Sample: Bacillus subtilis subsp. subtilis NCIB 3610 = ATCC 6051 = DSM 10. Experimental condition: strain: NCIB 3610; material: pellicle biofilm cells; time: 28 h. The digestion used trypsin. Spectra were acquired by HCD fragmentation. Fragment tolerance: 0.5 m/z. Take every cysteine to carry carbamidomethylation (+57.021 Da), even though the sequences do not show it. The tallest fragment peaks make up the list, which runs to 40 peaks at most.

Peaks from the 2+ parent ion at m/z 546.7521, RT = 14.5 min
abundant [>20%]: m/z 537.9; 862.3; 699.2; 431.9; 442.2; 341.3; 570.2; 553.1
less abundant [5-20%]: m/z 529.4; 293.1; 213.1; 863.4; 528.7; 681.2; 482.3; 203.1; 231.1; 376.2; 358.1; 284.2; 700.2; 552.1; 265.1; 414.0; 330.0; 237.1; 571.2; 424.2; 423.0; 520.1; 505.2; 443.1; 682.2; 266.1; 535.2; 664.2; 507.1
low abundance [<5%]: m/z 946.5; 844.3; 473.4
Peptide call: ETYEQTGHK
Assignment confidence: secure, 99%
Formula: C46H69N13O18
Calculated mass: 1091.4884 Da
Cleavages seen: 6 of 8
From protein: 2,3-diketo-5-methylthiopentyl-1-phosphate enolase (mtnW, O31666)
Residues the ladder does not order: T6-G7, H8-K9
Marked peaks: y2 = 284.2, y4 = 442.2, y5 = 570.2, y6 = 699.2, y7 = 862.3, y7(2+) = 431.9, y8(2+) = 482.3, b2 = 231.1, y4-H2O = 424.2, y5-NH3 = 553.1, y6-H2O = 681.2, y7-H2O = 844.3, y8-H2O(2+) = 473.4, b2-H2O = 213.1, b3-H2O = 376.2, b4-H2O = 505.2, a2 = 203.1, y3 or y6-H2O(2+) = 341.3, precursor-H2O(2+) = 537.9, y4+i = 443.1, y5+i = 571.2, y6+i = 700.2, y7+i = 863.4